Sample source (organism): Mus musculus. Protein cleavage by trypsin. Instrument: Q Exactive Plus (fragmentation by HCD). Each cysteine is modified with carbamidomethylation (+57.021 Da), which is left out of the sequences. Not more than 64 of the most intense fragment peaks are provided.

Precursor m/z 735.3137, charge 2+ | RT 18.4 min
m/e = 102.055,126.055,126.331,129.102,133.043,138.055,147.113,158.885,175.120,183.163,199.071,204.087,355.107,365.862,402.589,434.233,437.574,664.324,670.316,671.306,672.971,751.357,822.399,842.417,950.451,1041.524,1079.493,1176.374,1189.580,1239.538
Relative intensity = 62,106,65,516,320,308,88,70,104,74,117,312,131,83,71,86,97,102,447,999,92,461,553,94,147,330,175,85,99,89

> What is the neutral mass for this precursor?
1468.613 Da; that is (m/z − 1.00728) times 2.

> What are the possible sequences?
  ETCEQASTESATR | high, 99%

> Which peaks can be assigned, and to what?
y1 +R at 175.120, y4 +SAT at 434.233, y6 +TE at 664.324, y7 +S at 751.357, y8 +A at 822.399, y9 +Q at 950.451, y10 +E at 1079.493, y11 +C at 1239.538, a1 at 102.055, imm C(cam) at 133.043

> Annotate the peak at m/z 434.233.
m/z: 434.233 | Ion: y4 | Description: the last 4 residues (SATR), charge 1+

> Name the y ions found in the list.
y1, y4, y6, y7, y8, y9, y10 and y11.